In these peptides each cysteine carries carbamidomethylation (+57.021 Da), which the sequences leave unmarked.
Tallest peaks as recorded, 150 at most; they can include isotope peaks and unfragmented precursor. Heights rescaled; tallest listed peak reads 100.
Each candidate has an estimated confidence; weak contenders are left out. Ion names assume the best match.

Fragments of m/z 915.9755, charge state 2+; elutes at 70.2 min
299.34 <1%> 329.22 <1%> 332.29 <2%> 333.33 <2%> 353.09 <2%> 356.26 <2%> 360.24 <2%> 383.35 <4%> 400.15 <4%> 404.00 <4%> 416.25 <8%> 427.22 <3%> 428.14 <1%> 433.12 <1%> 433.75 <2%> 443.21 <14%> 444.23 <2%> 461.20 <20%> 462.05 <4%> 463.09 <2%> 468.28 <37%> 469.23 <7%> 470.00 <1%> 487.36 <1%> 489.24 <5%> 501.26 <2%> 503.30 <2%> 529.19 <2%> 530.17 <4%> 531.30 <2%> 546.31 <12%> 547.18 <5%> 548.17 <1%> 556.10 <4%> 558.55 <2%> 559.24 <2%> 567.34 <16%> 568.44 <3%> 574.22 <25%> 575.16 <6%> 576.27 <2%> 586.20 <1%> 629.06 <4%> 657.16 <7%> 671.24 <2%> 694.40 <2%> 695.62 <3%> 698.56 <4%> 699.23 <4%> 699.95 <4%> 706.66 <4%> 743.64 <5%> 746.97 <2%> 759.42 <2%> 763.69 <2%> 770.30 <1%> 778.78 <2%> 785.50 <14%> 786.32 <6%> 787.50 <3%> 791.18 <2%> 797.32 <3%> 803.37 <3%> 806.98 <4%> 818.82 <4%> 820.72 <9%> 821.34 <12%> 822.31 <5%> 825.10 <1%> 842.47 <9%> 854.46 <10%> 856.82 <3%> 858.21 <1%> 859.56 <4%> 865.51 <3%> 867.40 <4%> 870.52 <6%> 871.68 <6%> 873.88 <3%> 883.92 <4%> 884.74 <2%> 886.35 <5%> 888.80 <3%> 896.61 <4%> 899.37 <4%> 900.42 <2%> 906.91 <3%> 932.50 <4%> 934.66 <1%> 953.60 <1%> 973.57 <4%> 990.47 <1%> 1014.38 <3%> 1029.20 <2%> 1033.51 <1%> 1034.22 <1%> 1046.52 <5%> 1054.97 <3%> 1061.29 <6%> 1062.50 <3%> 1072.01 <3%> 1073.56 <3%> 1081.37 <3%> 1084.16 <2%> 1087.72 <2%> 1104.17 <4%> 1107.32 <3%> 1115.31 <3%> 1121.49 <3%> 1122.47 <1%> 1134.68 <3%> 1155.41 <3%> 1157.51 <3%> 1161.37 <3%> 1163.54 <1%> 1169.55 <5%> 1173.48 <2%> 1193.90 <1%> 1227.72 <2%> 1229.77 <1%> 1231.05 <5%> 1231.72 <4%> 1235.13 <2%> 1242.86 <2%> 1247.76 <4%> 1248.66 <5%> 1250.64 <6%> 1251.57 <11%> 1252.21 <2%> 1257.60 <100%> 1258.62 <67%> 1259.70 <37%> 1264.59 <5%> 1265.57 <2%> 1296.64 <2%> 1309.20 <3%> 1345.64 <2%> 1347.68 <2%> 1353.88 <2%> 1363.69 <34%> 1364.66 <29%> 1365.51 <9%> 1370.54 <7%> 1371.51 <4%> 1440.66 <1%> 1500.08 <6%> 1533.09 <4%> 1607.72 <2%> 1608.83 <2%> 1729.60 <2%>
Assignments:
  468.28 y4+
  567.34 y5+ +V
  785.50 y7+ +SM
  932.50 y8+ +F
  1257.60 y11+ +PVE
  842.47 y15++
  461.20 b4+
  574.22 b5+ +I
  1046.52 b9+
  1264.59 b11+ +SM
  1363.69 b12+ +V
  443.21 b4-H2O+
  1345.64 b12-H2O+
  546.31 a5+
  462.05 b4+ isotope
  469.23 y4+ isotope
  568.44 y5+ isotope
  575.16 b5+ isotope
  786.32 y7+ isotope
  1258.62 y11+ isotope
  1265.57 b11+ isotope
  1364.66 b12+ isotope
Match: FALEIPVEFSMVPM(+15.99)AK(+6.02)
Estimated confidence: 0.70
Also possible: FALEIPVEFSMVP(+15.99)MAK(+6.02) (confidence 0.30)
From protein: Murinoglobulin-1 (Mug1, P28665)
Location: 516-531
Precursor neutral mass: 1829.936 Da

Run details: The sample analysed here came from Mus musculus. Experimental condition: treatment: pulsed SILAC heavy lysine diet. Enzymatic digestion was performed using trypsin. Ion dissociation was performed by CID. Expect fragment mass errors of up to 0.5 m/z.